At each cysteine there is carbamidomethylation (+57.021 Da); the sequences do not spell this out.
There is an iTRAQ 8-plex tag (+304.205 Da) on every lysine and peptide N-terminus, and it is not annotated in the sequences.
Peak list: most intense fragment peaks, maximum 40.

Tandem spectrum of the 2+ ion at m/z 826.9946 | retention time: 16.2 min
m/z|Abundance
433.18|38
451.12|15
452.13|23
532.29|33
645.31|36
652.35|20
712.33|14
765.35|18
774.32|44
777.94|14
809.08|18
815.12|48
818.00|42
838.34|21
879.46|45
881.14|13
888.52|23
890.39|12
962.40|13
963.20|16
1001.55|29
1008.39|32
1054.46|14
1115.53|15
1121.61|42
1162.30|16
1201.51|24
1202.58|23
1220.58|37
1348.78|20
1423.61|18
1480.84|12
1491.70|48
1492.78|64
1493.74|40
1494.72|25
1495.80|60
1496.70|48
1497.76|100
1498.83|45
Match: QVLENLNSK (near certain)
Elemental formula: C58[13C]14H125N19[15N]2O22 | Precursor mass error: +1.7 ppm | Share of listed intensity explained: 39% | From protein: Homoisocitrate dehydrogenase, mitochondrial (LYS12, P40495) | Protein's organism: Saccharomyces cerevisiae | Observed mass: 1651.975 Da | Order not shown by the fragments: none
Fragment annotation: {"y(5)": 879.46, "b(4)": 774.32, "y(7)": 1121.61, "precursor-H2O++": 818.00, "b(1)": 433.18, "y(8)": 1220.58, "b(3)": 645.31, "b(2)": 532.29, "y(6)": 1008.39, "b(6)": 1001.55, "b(5)": 888.52, "y(3)": 652.35, "y(4)": 765.35, "y(1)": 451.12, "b(7)": 1115.53}

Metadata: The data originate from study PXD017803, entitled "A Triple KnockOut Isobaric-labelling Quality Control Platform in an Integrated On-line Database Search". Origin (species): Saccharomyces cerevisiae. Protease: trypsin. Fragmentation was carried out by CID. MS2 resolution: low (0.5 m/z tolerance).